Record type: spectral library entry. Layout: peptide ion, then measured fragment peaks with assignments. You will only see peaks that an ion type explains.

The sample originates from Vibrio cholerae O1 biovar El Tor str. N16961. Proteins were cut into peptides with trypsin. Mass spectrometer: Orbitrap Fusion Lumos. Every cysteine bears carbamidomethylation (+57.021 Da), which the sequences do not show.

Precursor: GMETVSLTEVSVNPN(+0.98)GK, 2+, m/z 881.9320
- [129.103,84] [y1-H2O]
- [161.075,299] [a2]
- [173.129,98] [int(TV-CO)]
- [189.069,285] [b2]
- [201.123,81] [int(TV)]
- [204.134,263] [y2]
- [213.087,246] [int(PN(+0.98))]
- [231.098,142] [int(ET)]
- [318.112,142] [b3]
- [319.161,202] [y3]
- [398.205,228] [y4-H2O]
- [399.191,100] [y4-NH3]
- [401.149,353] [b4-H2O]
- [416.214,999] [y4]
- [419.158,161] [b4]
- [500.218,164] [b5-H2O]
- [513.229,160] [y5-NH3]
- [530.259,496] [y5]
- [629.326,129] [y6]
- [716.361,356] [y7]
- [815.425,195] [y8]
- [944.470,139] [y9]
- [1045.519,359] [y10]
- [1158.604,137] [y11]
- [1245.634,398] [y12]
Match confidence: 0.98

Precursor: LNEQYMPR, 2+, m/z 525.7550
- [101.071,80] [Q immonium]
- [136.076,133] [Y immonium]
- [175.119,262] [y1]
- [200.140,120] [a2]
- [211.108,219] [b2-NH3]
- [216.098,90] [int(NE-CO)]
- [228.135,387] [b2]
- [244.093,95] [int(NE)]
- [255.145,132] [y2-NH3]
- [272.172,569] [y2]
- [340.149,106] [b3-NH3]
- [357.177,183] [b3]
- [403.213,328] [y3]
- [566.276,781] [y4]
- [677.307,87] [y5-NH3]
- [694.335,552] [y5]
- [805.366,88] [y6-H2O]
- [823.377,999] [y6]
- [920.395,108] [y7-NH3]
- [937.420,492] [y7]
Match confidence: 0.99

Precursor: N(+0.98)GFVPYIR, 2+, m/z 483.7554
- [120.081,403] [F immonium]
- [136.076,17] [Y immonium]
- [145.061,18] [a2]
- [173.056,38] [b2]
- [175.119,78] [y1]
- [205.097,10] [int(GF)]
- [219.149,69] [int(FV-CO)]
- [233.129,19] [int(PY-CO)]
- [247.144,19] [int(FV)]
- [261.123,36] [int(PY)]
- [271.176,20] [y2-NH3]
- [274.663,88] [y4++]
- [288.204,16] [y2]
- [292.129,126] [a3]
- [302.113,15] [b3-H2O]
- [320.124,240] [b3]
- [391.196,70] [a4]
- [419.192,14] [b4]
- [451.266,27] [y3]
- [531.294,57] [y4-NH3]
- [548.319,999] [y4]
- [647.388,170] [y5]
- [794.454,41] [y6]
- [851.484,14] [y7]
Match confidence: 0.99